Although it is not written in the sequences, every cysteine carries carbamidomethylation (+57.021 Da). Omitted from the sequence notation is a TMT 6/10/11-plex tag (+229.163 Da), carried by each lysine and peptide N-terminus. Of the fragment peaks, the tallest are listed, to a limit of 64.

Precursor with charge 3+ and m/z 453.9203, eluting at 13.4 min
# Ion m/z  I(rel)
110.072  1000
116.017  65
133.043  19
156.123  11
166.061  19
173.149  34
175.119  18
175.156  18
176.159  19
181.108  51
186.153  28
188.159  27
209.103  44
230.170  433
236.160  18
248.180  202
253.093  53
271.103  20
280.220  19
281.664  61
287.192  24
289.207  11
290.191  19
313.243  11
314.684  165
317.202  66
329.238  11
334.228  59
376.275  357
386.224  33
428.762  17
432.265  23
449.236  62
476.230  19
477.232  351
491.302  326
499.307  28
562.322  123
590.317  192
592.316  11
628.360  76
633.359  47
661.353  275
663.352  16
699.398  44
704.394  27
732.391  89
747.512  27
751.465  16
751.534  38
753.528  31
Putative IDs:
1. SCIAAHDK - secure
Modifications: only the fixed ones; Molecular formula: C52[13C]8H100N14[15N]2O17S; Calculated mass: 1358.7382 Da; Error: +0.6 ppm; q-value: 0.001; Taxon: Homo sapiens; Measured neutral mass: 1358.739 Da
Assigned peaks: 110.07 -> imm. H, 230.17 -> intact tag, 376.28 -> y1, 477.23 -> b2, 491.30 -> y2, 661.35 -> b4, 590.32 -> b3, 314.68 -> y3++, 562.32 -> a3, 732.39 -> b5, 628.36 -> y3, 317.20 -> b1, 449.24 -> a2, 253.09 -> HD internal, 181.11 -> AH-CO internal, 633.36 -> a4, 209.10 -> AH internal, 699.40 -> y4, 704.39 -> a5, 133.04 -> imm. C(cam), 289.21 -> a1

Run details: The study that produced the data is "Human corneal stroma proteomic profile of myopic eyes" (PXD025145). In terms of species, the sample is from Homo sapiens. Sample conditions: run type: fraction series; material: corneal stroma tissue (surgical lenticule); clinical group: myopia; tmt channels: low myopia (3 pools) and high myopia (3 pools); fraction: fraction 14. Peptides were generated by digestion with trypsin. MS2 spectra: HCD, acquired on Q Exactive.